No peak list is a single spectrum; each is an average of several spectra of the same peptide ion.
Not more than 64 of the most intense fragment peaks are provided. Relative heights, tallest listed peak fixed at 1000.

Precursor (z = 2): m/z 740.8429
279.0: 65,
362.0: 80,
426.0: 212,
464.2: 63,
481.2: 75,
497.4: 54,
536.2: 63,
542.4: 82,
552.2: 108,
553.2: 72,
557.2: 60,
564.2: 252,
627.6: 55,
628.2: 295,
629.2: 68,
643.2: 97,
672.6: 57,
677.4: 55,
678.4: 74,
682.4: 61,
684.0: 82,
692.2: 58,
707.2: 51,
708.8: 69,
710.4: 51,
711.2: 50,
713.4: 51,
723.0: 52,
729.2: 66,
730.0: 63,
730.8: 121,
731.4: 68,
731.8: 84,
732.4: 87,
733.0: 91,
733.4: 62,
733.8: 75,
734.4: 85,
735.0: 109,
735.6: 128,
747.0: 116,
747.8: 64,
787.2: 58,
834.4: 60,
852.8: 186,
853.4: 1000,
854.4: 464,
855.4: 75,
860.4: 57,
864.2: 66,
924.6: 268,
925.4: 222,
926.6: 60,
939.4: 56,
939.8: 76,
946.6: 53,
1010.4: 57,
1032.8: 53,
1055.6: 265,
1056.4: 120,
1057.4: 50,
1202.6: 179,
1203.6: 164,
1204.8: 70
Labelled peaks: b2 279.0, b3 426.0, y4 542.4, b4 557.2, b5 628.2, b5 13C 629.2, y5 643.2, b6-18 707.2, y7 853.4, y7 13C 854.4, y8 924.6, b8 939.4, y9 1055.6, y9 13C 1056.4, y10 1202.6, y10 13C 1203.6
Shortlist:
- M[Oxidation]MFMAPLTGYFR: 60%
- MM[Oxidation]FMAPLTGYFR: 40%
The fragments leave the site open.

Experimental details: Biological source: Danio rerio. Tandem mass spectra were obtained by CID. Fragment masses are of low resolution, good to about 0.5 m/z.